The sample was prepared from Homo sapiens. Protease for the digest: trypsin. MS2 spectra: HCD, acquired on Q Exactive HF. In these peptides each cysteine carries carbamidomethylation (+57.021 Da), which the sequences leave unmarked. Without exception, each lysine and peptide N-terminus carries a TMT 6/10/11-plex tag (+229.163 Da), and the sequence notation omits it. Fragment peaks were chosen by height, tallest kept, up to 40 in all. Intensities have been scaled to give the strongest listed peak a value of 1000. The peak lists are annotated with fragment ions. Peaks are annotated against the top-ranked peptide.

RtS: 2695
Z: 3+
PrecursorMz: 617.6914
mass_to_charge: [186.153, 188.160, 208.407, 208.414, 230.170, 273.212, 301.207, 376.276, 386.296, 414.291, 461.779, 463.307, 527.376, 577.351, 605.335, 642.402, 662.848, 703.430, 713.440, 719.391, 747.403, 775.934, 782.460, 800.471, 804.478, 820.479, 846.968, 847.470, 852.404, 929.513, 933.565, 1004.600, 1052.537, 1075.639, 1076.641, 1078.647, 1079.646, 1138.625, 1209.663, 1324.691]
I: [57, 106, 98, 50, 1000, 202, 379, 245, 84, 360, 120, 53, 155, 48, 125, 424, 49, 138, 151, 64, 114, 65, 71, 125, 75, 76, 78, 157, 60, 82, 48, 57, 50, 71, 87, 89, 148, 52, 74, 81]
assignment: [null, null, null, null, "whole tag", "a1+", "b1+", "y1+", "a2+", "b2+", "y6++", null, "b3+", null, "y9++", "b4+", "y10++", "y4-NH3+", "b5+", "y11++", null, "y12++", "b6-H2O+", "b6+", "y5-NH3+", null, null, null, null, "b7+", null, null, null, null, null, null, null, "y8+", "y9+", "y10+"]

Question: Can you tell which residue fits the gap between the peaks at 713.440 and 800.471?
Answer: Difference 87.031, in line with serine (S) (residue mass 87.032).

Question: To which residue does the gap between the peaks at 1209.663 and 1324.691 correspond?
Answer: Observed difference: 115.028. Matching residue: aspartate (D). Residue mass: 115.027.

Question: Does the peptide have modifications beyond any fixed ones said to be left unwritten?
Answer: None to report.

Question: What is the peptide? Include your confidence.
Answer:
1) ALLDASETTSTRK - 99%

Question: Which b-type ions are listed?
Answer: b1, b2, b3, b4, b5, b6 and b7.

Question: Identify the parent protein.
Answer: E3 ubiquitin/ISG15 ligase TRIM25 (TRIM25, Q14258), residues 250 to 262.

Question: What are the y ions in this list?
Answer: y1, y6, y8, y9, y10, y11 and y12.